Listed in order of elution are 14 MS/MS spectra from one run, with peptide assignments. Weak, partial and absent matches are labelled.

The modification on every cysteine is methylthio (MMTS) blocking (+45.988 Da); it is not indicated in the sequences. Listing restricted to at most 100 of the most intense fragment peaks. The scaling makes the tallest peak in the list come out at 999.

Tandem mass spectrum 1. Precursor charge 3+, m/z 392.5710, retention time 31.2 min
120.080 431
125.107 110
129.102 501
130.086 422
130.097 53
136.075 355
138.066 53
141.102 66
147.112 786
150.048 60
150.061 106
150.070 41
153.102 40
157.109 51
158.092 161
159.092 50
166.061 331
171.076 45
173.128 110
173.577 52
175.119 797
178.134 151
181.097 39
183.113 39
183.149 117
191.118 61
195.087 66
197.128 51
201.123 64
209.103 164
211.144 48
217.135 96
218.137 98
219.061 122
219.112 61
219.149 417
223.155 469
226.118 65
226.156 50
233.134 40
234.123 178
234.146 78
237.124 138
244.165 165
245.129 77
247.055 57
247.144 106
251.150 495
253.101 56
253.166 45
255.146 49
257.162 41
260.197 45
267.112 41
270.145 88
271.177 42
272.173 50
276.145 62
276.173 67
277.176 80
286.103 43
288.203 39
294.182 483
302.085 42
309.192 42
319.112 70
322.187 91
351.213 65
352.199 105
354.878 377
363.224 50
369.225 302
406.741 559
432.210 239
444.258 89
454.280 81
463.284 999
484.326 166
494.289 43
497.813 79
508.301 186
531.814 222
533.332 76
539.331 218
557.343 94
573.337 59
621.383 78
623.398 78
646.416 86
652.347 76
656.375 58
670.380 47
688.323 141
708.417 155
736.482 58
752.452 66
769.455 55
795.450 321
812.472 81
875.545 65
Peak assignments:
y1-H2O: 157.109
y1-NH3: 158.092
y1: 175.119
b4-H2O^2: 217.135
a2: 223.155
b2: 251.150
y2-NH3: 255.146
y2: 272.173
y8^3: 309.192
y3-H2O: 351.213
y3-NH3: 352.199
y9^3: 354.878
y6^2: 363.224
y3: 369.225
y7^2: 406.741
b8-NH3^2: 444.258
y8-H2O^2: 454.280
y8^2: 463.284
y4-NH3: 508.301
y9^2: 531.814
y5-NH3: 621.383
y6-NH3: 708.417
y7-NH3: 795.450
y7: 812.472
Interpretation: IHLSSIRPPR (high, 99%)
Source protein: Staphylococcal nuclease domain-containing protein 1 (Snd1, Q78PY7) | Order not fixed by the main ion series: S5-R7

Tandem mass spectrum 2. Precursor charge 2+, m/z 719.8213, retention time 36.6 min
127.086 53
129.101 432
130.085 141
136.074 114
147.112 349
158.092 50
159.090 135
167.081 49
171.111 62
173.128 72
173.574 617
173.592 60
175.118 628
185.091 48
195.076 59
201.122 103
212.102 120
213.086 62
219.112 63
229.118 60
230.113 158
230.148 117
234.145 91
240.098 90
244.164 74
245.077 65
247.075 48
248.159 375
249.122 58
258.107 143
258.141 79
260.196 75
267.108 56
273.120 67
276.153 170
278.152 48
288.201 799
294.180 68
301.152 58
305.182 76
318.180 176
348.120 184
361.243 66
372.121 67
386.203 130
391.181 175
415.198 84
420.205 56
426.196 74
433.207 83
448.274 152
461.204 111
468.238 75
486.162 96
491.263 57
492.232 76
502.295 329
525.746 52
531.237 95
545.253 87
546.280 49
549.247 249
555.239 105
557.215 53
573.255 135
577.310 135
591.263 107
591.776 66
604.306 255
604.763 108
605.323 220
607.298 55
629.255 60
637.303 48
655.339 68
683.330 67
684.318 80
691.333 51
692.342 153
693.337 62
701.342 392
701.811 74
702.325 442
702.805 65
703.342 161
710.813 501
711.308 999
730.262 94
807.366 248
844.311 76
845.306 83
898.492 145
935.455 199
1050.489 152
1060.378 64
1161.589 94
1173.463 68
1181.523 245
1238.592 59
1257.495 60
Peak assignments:
y1-H2O: 129.101
y1-NH3: 130.085
y1: 147.112
a2: 230.113
y2-H2O: 230.148
b2-H2O: 240.098
y2: 248.159
b2: 258.107
y3: 361.243
b3-NH3: 372.121
y4: 448.274
y8^2: 468.238
b4-H2O: 486.162
y9^2: 525.746
y5: 577.310
y10^2: 591.263
y6: 692.342
precursor-H2O^2: 710.813
precursor-NH3^2: 711.308
b6-NH3: 730.262
y7: 807.366
b7-H2O: 844.311
y8: 935.455
y9: 1050.489
b9-H2O: 1060.378
b10-H2O: 1173.463
y10: 1181.523
Interpretation: QEMDKDDESLTK (high, 99%)
Source protein: Rho GDP-dissociation inhibitor 2 (Arhgdib, Q61599) | Order not fixed by the main ion series: Q1-E2

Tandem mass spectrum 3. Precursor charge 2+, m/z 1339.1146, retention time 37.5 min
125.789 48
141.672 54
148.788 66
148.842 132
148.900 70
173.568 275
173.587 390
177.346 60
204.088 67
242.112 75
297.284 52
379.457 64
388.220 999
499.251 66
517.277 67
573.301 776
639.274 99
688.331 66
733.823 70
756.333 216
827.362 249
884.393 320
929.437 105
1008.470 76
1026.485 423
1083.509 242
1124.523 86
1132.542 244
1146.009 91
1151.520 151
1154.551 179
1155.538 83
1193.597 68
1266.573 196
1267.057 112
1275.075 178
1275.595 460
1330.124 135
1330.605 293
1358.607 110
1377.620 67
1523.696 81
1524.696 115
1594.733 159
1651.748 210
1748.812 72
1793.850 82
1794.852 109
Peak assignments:
b3: 242.112
y4: 388.220
y5-NH3: 499.251
y6: 573.301
y7: 688.331
b8: 756.333
b9: 827.362
b10: 884.393
y10: 929.437
y11-H2O: 1008.470
y11: 1026.485
y12: 1083.509
y25^2: 1132.542
b13: 1151.520
y13: 1154.551
y28-NH3^2: 1266.573
y28^2: 1275.075
precursor-H2O^2: 1330.124
precursor-NH3^2: 1330.605
b17: 1523.696
b17 13C: 1524.696
b18: 1594.733
b19: 1651.748
b20: 1748.812
y20: 1793.850
y20 13C: 1794.852
Interpretation: GAP[Oxidation]GDRGEAGPP[Oxidation]GPAGFAGPP[Oxidation]GADGQP[Oxidation]GAK (medium, 70%)

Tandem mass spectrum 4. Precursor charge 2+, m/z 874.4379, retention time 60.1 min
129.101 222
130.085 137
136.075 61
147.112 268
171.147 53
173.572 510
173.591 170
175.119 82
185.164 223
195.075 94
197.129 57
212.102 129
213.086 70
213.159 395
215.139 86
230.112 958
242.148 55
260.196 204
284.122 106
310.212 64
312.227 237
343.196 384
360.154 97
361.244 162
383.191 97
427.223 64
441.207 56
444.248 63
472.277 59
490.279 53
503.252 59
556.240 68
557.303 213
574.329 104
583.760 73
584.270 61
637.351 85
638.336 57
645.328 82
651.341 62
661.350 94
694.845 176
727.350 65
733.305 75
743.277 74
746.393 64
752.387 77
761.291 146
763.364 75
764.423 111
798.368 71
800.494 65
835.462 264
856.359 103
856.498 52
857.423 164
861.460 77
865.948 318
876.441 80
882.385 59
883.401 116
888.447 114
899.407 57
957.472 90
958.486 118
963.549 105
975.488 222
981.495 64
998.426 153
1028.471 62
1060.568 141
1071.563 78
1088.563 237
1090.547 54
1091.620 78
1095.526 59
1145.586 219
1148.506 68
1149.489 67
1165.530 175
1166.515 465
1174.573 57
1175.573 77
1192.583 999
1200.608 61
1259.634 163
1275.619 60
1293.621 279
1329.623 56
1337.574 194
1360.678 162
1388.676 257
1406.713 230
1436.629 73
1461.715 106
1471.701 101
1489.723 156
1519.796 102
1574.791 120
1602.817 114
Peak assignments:
y1-H2O: 129.101
y1-NH3: 130.085
y1: 147.112
a2: 185.164
b2: 213.159
b3: 312.227
y11^2: 583.760
y8: 883.401
y9: 998.426
y11-H2O: 1148.506
y11-NH3: 1149.489
y11: 1166.515
y13: 1337.574
Interpretation: VIVVGNPAN[Deamidated]TNCLTASK (fairly high, 85%)
Source protein: Malate dehydrogenase, cytoplasmic (Mdh1, P14152) | Order not fixed by the main ion series: V1-I2, G5-N6, P7-A8, T10-S16

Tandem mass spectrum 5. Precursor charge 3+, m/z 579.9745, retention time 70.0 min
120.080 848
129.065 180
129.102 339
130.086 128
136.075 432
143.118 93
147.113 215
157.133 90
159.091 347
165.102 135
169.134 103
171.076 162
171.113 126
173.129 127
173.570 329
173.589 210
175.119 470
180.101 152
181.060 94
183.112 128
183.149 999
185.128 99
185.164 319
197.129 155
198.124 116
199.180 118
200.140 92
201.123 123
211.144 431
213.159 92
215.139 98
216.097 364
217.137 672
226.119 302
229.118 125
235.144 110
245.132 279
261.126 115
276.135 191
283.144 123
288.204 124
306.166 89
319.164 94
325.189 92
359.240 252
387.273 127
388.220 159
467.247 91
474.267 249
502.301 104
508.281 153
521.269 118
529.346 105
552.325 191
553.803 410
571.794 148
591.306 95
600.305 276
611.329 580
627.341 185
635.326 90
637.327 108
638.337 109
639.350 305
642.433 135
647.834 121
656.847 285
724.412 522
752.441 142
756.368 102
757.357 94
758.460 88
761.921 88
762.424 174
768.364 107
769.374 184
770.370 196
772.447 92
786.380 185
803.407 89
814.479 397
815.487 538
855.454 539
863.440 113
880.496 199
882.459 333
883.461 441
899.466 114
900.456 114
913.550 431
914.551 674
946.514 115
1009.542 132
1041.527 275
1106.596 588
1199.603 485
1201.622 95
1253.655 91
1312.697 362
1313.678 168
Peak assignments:
immonium W: 159.091
y1: 175.119
b2: 216.097
y2: 288.204
y5^2: 306.166
internal NPI: 325.189
y3: 359.240
y4: 474.267
y13^3: 508.281
y8^2: 521.269
y9^2: 571.794
y10-H2O^2: 591.306
y10^2: 600.305
y5: 611.329
y11-H2O^2: 647.834
y11^2: 656.847
y6: 724.412
y13^2: 761.921
y7: 855.454
b8: 883.461
y8: 1041.527
y10: 1199.603
y11: 1312.697
Interpretation: TNPILGTWMLHDAIR (medium, 75%)

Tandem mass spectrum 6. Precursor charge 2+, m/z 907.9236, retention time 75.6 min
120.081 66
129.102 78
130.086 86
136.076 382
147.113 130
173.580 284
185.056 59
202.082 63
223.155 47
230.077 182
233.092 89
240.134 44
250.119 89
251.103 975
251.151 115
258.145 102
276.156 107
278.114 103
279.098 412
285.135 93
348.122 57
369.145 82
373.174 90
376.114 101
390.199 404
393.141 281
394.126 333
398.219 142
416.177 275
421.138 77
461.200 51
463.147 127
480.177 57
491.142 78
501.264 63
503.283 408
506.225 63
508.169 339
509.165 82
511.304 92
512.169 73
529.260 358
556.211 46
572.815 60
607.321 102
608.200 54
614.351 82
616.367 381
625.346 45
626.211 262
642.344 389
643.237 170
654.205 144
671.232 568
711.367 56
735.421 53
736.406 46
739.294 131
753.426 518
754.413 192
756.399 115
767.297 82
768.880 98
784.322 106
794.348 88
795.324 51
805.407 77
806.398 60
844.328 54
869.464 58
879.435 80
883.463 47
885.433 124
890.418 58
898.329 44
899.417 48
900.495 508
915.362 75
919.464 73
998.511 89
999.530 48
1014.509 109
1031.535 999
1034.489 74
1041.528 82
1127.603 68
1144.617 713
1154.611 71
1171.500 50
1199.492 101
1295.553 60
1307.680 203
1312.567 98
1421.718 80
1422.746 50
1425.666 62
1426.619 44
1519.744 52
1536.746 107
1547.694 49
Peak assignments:
immonium F: 120.081
y1-H2O: 129.102
y1-NH3: 130.086
immonium Y: 136.076
y1: 147.113
internal DN-CO: 202.082
internal HL-CO: 223.155
internal DN: 230.077
internal NY-CO: 250.119
a2: 251.103
internal HL: 251.151
y2-H2O: 258.145
y2: 276.156
internal NY: 278.114
b2: 279.098
internal FH: 285.135
y3-NH3: 373.174
b3-H2O: 376.114
y3: 390.199
internal YDN: 393.141
b3: 394.126
internal FHL: 398.219
internal MFH: 416.177
a4: 480.177
b4-NH3: 491.142
y4: 503.283
internal DNYI: 506.225
b4: 508.169
internal FHLI: 511.304
internal IMFH: 529.260
y9^2: 572.815
y5: 616.367
a5: 643.237
b5-NH3: 654.205
b5: 671.232
y11^2: 711.367
y6-H2O: 735.421
y6-NH3: 736.406
y6: 753.426
b6-NH3: 767.297
y12^2: 768.880
b6: 784.322
y7-NH3: 883.463
b7-NH3: 898.329
precursor-NH3^2: 899.417
y7: 900.495
b7: 915.362
y8-NH3: 1014.509
y8: 1031.535
y9-NH3: 1127.603
y9: 1144.617
b9: 1199.492
b10-NH3: 1295.553
y10: 1307.680
b10: 1312.567
y11: 1421.718
b11: 1425.666
y12: 1536.746
Interpretation: DYDNYIMFHLINEK (high, 99%)
Source protein: Major urinary protein 4 (Mup4, P11590) | Order not fixed by the main ion series: D1-Y2

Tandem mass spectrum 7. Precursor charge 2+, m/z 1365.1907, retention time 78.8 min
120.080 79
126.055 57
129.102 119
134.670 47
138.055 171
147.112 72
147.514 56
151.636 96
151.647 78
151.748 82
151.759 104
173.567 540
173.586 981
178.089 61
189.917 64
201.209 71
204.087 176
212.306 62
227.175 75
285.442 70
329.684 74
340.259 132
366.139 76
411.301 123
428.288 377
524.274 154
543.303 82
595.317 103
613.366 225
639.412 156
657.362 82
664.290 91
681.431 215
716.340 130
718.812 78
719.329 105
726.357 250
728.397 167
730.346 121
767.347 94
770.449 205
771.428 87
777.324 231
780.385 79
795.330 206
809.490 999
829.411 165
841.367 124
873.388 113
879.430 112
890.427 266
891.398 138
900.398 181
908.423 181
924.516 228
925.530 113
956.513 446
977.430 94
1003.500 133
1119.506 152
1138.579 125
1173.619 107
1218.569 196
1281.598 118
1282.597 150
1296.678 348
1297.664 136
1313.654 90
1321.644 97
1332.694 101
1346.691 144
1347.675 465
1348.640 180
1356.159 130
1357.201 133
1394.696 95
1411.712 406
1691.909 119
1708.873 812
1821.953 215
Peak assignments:
immonium F: 120.080
y1-H2O: 129.102
y1: 147.112
y4: 428.288
y6: 613.366
b6: 664.290
b7-H2O: 777.324
b7: 795.330
y8: 809.490
b8-NH3: 891.398
b8: 908.423
y9: 924.516
b9-H2O: 1003.500
y13: 1296.678
precursor-H2O^2: 1356.159
y14-NH3: 1394.696
y14: 1411.712
y17: 1708.873
y18: 1821.953
Interpretation: TEFTQGMILPTVN[Deamidated]GESVDPVGQPALK (medium, 80%)

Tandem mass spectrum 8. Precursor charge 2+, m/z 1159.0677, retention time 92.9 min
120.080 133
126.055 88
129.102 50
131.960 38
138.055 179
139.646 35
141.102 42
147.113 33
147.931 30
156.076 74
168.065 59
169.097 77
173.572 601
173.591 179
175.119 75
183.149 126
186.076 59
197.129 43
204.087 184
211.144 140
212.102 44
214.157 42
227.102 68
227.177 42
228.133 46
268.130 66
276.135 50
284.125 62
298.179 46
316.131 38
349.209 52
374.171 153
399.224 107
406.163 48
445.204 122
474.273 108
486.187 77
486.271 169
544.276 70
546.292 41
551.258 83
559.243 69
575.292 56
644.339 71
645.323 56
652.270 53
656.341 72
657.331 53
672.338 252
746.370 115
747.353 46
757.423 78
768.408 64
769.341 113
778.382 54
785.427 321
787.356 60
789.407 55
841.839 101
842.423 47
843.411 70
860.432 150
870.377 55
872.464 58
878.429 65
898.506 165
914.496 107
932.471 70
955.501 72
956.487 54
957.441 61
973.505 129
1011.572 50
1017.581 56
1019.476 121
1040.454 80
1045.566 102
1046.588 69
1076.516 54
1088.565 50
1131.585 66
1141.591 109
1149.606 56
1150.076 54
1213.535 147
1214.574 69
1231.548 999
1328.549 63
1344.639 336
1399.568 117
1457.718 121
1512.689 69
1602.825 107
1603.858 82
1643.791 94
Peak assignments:
immonium F: 120.080
y1: 156.076
b3-H2O: 268.130
internal SPI: 298.179
b4: 399.224
y4: 445.204
internal PDSAD: 486.187
internal PIFQ: 486.271
y5: 544.276
b5: 546.292
y6: 645.323
b6-H2O: 656.341
b6-NH3: 657.331
y7: 746.370
b7-H2O: 842.423
b7-NH3: 843.411
b7: 860.432
b8-H2O: 955.501
b8-NH3: 956.487
b8: 973.505
y10: 1019.476
precursor-H2O^2: 1150.076
y12-H2O: 1213.535
y12: 1231.548
y13: 1344.639
y14: 1457.718
y15: 1643.791
Interpretation: TSPIFQWLIPDSADTTVTSTH (high, 99%)
Source protein: Deoxyribonuclease-1 (Dnase1, P49183) | Order not fixed by the main ion series: T1-I4, P10-D11, S12-D14, T18-T20

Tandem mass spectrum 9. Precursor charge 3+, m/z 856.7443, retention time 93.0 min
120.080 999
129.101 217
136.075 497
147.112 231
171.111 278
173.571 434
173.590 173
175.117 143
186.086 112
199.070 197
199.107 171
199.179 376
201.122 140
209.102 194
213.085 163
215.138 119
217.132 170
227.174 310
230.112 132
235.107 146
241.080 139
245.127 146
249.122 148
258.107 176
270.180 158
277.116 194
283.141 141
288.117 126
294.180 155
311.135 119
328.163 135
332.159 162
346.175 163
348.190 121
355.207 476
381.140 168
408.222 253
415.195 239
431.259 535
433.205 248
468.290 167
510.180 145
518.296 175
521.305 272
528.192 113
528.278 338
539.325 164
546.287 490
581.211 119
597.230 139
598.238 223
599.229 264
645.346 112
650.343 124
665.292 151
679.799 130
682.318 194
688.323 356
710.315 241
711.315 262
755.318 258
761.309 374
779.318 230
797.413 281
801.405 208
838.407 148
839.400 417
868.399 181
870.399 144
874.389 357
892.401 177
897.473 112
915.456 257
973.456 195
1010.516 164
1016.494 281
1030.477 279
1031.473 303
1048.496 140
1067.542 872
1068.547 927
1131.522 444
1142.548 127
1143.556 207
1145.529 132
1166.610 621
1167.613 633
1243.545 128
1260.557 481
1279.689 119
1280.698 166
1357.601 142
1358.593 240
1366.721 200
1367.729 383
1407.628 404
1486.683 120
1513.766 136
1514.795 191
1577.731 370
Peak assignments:
immonium F: 120.080
y1-H2O: 129.101
immonium Y: 136.075
y1: 147.112
y2-NH3: 201.122
a2: 230.112
b2-NH3: 241.080
b2: 258.107
internal LVG: 270.180
internal EAS: 288.117
b3-H2O: 311.135
internal AYL: 348.190
y3: 355.207
y4: 468.290
b5-NH3: 528.192
y5: 539.325
b6-H2O: 598.238
b6-NH3: 599.229
y6: 688.323
b7-H2O: 761.309
b7: 779.318
y7: 801.405
b8-H2O: 874.389
b8: 892.401
y8: 915.456
b9-H2O: 973.456
y9: 1016.494
b10-H2O: 1030.477
b10-NH3: 1031.473
b10: 1048.496
y10: 1131.522
b11-H2O: 1143.556
y11-NH3: 1243.545
y11: 1260.557
y12: 1407.628
y14: 1577.731
Interpretation: QEASEAYLVGLFEDTNLCAIHAK (high, 99%)
Order not fixed by the main ion series: Q1-E2, A3-Y7, H21-A22

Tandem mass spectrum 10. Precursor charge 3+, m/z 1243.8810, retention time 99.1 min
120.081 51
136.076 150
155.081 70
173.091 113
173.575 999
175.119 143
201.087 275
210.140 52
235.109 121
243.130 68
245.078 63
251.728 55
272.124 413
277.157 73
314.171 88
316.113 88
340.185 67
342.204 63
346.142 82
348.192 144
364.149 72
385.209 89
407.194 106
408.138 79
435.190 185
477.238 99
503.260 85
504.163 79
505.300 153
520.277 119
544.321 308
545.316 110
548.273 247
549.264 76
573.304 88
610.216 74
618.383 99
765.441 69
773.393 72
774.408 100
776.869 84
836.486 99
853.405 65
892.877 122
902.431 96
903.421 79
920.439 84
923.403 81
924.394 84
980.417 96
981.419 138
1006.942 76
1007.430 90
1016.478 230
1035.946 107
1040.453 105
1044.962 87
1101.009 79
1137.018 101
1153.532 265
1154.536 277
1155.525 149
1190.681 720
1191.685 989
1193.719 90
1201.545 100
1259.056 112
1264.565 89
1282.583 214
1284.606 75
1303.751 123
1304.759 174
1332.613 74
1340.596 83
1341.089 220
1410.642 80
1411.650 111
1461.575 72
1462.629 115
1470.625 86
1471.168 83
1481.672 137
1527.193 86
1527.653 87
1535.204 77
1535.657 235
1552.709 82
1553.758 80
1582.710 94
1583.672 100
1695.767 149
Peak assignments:
immonium Y: 136.076
a2: 173.091
y1: 175.119
b2: 201.087
b3: 272.124
internal EAI: 314.171
internal DEA: 316.113
internal EAY-H2O: 346.142
internal AYL: 348.192
internal EAY: 364.149
a4: 407.194
b4: 435.190
internal EAYL: 477.238
a5: 520.277
y4: 544.321
b5: 548.273
y6: 773.393
y13^2: 776.869
y7: 902.431
y16^2: 980.417
y8: 1016.478
y17-H2O^2: 1035.946
y17^2: 1044.962
y19^2: 1137.018
y9: 1153.532
y9 13C: 1154.536
y20^2: 1201.545
y21^2: 1259.056
y10-H2O: 1264.565
y10: 1282.583
y22^2: 1340.596
y22^2 13C: 1341.089
y11: 1410.642
y11 13C: 1411.650
y24^2: 1470.625
y12: 1481.672
b26-NH3^2: 1527.653
y13-NH3: 1535.657
y13: 1552.709
Interpretation: AEAYLIEEMYDEAIQ[Deamidated]DYEAAQEHNENDQQIR (medium, 70%); or AEAYLIEEMYDEAIQDYEAAQEHNENDQQIR at M+1 (very low, 15%)
Source protein: DnaJ homolog subfamily C member 3 (Dnajc3, Q91YW3)

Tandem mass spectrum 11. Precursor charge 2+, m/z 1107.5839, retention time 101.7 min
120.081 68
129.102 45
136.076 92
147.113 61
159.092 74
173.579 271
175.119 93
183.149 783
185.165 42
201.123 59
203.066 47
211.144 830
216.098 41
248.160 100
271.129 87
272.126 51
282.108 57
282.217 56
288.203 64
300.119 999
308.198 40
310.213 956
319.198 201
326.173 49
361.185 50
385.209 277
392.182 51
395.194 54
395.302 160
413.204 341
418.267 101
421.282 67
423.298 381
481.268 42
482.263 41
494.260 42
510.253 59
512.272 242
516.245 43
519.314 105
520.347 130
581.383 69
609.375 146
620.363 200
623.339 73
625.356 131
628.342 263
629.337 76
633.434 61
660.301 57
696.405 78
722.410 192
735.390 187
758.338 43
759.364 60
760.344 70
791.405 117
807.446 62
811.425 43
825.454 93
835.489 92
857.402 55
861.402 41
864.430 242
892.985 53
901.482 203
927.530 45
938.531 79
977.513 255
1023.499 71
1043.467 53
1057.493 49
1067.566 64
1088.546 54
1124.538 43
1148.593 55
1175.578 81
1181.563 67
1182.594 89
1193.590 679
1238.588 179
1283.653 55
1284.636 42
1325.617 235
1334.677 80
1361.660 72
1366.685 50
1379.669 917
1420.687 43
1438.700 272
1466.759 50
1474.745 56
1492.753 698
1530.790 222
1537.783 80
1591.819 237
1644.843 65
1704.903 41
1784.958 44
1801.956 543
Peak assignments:
y1-H2O: 129.102
y1: 147.113
immonium W: 159.092
internal PI-CO: 183.149
internal TV: 201.123
b2: 203.066
internal PI: 211.144
y2: 248.160
a3: 272.126
b3-H2O: 282.108
b3: 300.119
internal PIP: 308.198
internal PLV: 310.213
y3: 319.198
internal DPI: 326.173
a4: 385.209
b4-H2O: 395.194
b4: 413.204
y4: 418.267
internal PIPL: 421.282
internal IPLV: 423.298
a5: 482.263
b5: 510.253
internal IWSE: 516.245
y5: 519.314
internal PIPLV: 520.347
internal PLVIW: 609.375
y6: 620.363
b6: 623.339
internal PIPLVI: 633.434
internal PLVIWS: 696.405
b7: 722.410
y7: 735.390
b8: 835.489
y8: 864.430
y16^2: 901.482
y9: 977.513
y10-H2O: 1088.546
y11-H2O: 1175.578
y11: 1193.590
y12-H2O: 1361.660
y12: 1379.669
y13-H2O: 1474.745
y13: 1492.753
y14: 1591.819
y15: 1704.903
y16: 1801.956
Interpretation: SDPIPLVIWSEIEDTTVATK (medium, 75%)

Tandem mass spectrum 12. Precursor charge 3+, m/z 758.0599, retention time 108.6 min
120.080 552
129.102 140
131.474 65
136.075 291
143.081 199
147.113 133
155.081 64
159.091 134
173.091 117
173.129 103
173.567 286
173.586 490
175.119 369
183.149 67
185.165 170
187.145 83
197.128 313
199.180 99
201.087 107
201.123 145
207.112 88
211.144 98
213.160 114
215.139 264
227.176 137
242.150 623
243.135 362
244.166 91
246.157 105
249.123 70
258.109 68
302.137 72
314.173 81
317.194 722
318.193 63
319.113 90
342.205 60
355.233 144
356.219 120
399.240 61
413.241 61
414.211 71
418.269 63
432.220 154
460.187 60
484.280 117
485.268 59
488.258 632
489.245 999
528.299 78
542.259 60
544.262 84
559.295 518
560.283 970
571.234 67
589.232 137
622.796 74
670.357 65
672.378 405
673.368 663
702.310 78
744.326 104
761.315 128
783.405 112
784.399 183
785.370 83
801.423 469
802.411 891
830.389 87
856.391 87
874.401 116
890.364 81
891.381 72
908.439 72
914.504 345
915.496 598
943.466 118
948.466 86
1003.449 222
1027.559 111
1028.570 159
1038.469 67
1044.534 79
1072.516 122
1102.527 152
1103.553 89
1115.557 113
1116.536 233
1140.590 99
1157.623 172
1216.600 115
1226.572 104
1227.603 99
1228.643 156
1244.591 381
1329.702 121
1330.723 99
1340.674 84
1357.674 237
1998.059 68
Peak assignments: nothing assigned
Interpretation: unknown

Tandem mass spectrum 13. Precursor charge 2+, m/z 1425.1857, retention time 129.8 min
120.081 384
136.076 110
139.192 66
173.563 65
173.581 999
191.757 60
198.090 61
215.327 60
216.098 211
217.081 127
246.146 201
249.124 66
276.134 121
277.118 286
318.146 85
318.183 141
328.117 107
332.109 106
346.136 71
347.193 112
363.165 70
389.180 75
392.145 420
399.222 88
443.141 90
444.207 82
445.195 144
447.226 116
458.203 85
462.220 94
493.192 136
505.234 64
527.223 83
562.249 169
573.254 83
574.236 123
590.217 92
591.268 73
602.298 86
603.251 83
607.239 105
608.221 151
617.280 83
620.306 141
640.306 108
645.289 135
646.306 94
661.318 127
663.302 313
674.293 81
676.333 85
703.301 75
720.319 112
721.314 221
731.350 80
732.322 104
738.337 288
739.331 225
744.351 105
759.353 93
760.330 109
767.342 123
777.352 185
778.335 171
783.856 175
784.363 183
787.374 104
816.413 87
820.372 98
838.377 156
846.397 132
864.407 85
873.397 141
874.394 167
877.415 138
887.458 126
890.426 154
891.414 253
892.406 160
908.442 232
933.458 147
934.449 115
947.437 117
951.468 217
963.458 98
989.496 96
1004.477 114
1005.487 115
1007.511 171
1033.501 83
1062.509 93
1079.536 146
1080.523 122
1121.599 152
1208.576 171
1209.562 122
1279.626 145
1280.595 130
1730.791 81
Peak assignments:
immonium F: 120.081
immonium Y: 136.076
y2: 246.146
b2: 276.134
internal GLF: 318.183
b3-NH3: 346.136
y3: 347.193
b3: 363.165
internal FED: 392.145
y4-H2O: 444.207
y4-NH3: 445.195
internal GLFE: 447.226
y4: 462.220
internal FEDT: 493.192
internal LFED: 505.234
y5-H2O: 573.254
y5-NH3: 574.236
y5: 591.268
b6-H2O: 602.298
b6: 620.306
y6-H2O: 720.319
y6-NH3: 721.314
y6: 738.337
b7: 767.342
b8-H2O: 820.372
b8: 838.377
y8-H2O: 890.426
y8-NH3: 891.414
y8: 908.442
b9-H2O: 933.458
b9-NH3: 934.449
b9: 951.468
y9-H2O: 989.496
y9: 1007.511
b10-NH3: 1062.509
b10: 1079.536
b11: 1208.576
Interpretation: FQSSAVM[Oxidation]ALQEASEAYLVGLFEDTNL (high, 99%)
Order not fixed by the main ion series: F1-Q2, S4-V6, A12-L17, G19-L20, N25-L26

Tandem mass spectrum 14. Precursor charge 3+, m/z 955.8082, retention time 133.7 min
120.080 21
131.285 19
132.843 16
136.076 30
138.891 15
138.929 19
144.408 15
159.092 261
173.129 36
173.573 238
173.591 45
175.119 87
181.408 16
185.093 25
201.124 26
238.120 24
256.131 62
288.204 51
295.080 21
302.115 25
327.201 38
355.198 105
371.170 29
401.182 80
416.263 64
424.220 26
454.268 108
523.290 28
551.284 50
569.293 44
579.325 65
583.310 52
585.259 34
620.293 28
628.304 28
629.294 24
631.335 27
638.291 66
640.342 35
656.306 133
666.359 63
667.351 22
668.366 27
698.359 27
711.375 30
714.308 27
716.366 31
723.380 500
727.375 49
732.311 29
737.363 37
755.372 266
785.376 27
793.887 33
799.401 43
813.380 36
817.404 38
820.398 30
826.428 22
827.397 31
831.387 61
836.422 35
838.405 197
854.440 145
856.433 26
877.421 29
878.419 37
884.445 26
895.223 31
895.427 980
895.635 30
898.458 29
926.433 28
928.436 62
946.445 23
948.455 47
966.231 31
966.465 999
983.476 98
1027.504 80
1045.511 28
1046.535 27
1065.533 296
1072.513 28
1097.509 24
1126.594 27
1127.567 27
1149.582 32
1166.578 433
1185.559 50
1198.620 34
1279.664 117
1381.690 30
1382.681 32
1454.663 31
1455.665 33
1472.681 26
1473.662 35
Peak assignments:
immonium F: 120.080
immonium Y: 136.076
y1: 175.119
y3: 416.263
y4: 579.325
b17^2: 785.376
y13^2: 799.401
y15-H2O^2: 884.445
y16-NH3^2: 928.436
b13: 1166.578
b15: 1381.690
y11: 1382.681
Interpretation: HVPLSGGVSSASSTNTSMNFPINYLQR at M+1 (very low, 30%)

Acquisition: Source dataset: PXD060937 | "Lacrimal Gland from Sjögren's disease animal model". Origin (species): Mus musculus. The sample: material: lacrimal gland; strain: NOR/LtJ (NOD-derived); health: Sjögren's disease model (dry eye); time: 38 weeks of age; extract: urea lysate, S-Trap tryptic digest. Digestion of the proteins employed trypsin. The measurements used Orbitrap Fusion ETD as the mass spectrometer and HCD for fragmentation.